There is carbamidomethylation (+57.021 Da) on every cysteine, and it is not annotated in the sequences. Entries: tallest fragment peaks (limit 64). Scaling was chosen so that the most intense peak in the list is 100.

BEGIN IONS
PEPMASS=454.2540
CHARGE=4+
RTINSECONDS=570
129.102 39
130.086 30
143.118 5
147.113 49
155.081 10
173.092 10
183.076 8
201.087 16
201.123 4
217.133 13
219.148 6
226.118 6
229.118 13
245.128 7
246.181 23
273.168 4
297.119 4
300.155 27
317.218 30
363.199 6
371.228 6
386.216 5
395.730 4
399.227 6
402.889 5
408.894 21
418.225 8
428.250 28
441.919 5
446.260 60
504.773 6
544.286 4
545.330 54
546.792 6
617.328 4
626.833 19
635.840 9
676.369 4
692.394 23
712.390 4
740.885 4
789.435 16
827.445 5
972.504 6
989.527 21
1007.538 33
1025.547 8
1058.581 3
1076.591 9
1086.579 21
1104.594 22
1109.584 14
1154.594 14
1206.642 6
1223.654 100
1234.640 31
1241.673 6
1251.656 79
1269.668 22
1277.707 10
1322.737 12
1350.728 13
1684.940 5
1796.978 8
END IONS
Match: EANKNRKPSPFVEAVK [confident, 99%]
Modified residues: none; Elemental formula: C80H132N24O24; Precursor mass error: +1.2 ppm; Matched intensity: 60%; Cleavages seen: 9 of 15; Source protein: Ysc84 actin-binding domain-containing protein (SMACR_08560, A0A8S9A4L9); Taxon: Sordaria macrospora; Order not shown by the fragments: N3-S9
Fragment annotation:
- y1-H2O+, 129.102
- y1-NH3+, 130.086
- y1+, 147.113
- a2+, 173.092
- b2-H2O+, 183.076
- b2+, 201.087
- int(VE-CO), 201.123
- int(PF-CO), 217.133
- int(VE), 229.118
- int(PF), 245.128
- y2+, 246.181
- y5++, 273.168
- b3-H2O+, 297.119
- int(VEA), 300.155
- y3+, 317.218
- int(VEAV), 399.227
- y4-H2O+, 428.250
- y4+, 446.260
- y5+, 545.330
- y6+, 692.394
- b13-NH3++, 740.885
- b9-H2O+, 1007.538
- b9+, 1025.547
- b10-H2O+, 1104.594
- a11+, 1241.673
- b11-H2O+, 1251.656
- b11+, 1269.668
- b12-H2O+, 1350.728
- y15+, 1684.940

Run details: The material is from Sordaria macrospora. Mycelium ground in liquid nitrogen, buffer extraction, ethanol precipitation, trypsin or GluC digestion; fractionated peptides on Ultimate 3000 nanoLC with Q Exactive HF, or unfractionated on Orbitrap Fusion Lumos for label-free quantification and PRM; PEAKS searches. Conditions of this sample: strain: R19027 (wild type); genotype: wild type; genome: PRJNA391581; material: mycelium; time: 7 days; medium: BMM liquid medium; method: trypsin digestion, pH 8. The proteins underwent trypsin digestion.